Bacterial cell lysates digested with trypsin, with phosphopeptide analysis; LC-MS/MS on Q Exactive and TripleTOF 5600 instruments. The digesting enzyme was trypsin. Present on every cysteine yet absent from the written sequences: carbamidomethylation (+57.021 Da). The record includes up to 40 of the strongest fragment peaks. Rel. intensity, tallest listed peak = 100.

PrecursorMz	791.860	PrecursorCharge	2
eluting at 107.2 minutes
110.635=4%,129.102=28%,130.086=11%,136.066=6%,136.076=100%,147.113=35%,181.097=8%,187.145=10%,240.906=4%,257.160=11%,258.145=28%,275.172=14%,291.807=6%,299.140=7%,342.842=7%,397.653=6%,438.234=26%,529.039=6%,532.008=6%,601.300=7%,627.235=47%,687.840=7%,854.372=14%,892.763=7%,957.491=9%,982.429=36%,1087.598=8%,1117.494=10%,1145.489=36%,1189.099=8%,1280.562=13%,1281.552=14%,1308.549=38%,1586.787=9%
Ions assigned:
147.113,y1
275.172,y2
438.234,y3
601.300,y4
627.235,b5
854.372,b7
982.429,b8
1145.489,b9
1308.549,b10
129.102,y1-H2O
130.086,y1-NH3
257.160,y2-H2O
258.145,y2-NH3
1117.494,a9
1280.562,a10
136.076,immonium Y
Rank 1: [Gln->pyro-Glu]-QRDEDLNQYYQK
Est. probability: 99%
PTMs: cyclisation to pyroglutamate on the N-terminus | Elemental formula: C68H99N19O25 | Monoisotopic mass: 1581.7059 Da | Share of listed intensity explained: 78% | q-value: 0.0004 | Order not fixed by the main ion series: Q1-D5, L6-N7